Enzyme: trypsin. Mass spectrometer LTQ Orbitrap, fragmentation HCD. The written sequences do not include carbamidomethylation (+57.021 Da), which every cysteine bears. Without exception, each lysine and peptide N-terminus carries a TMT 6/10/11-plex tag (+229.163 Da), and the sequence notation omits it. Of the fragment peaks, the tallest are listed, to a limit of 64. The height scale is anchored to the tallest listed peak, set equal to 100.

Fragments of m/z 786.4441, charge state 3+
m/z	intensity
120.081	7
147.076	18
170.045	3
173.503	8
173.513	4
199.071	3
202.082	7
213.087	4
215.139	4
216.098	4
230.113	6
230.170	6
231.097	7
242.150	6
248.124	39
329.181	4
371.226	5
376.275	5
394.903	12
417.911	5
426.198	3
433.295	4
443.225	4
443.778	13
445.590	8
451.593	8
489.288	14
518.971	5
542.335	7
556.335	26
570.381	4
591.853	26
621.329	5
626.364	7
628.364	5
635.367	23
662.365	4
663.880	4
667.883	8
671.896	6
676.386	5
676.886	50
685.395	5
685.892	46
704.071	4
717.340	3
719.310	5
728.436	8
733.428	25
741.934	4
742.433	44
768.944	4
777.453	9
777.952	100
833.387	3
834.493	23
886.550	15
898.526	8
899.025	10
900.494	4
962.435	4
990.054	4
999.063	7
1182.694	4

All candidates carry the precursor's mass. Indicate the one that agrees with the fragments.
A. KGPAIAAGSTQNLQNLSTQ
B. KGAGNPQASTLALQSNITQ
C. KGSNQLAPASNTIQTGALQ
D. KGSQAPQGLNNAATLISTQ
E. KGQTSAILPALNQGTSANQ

Candidate B.

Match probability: 99%
What each peak is: {"y1+": 147.08, "y2+": 248.12, "b5+": 886.55, "b5++": 443.78, "b7++": 556.34, "b8+": 1182.69, "b8++": 591.85, "b9++": 635.37, "b10++": 685.89, "b11++": 742.43, "b12++": 777.95, "b13++": 834.49, "b14++": 898.53, "b16++": 999.06, "y2-H2O+": 230.11, "y2-NH3+": 231.10, "b9-H2O++": 626.36, "b10-H2O++": 676.89, "b11-H2O++": 733.43, "b12-H2O++": 768.94, "b16-H2O++": 990.05, "int SN": 202.08, "int TL": 215.14, "int QS": 216.10, "int LQ": 242.15, "int LQS": 329.18, "int LQSN": 443.23, "intact tag": 230.17, "b14++ isotope": 899.03}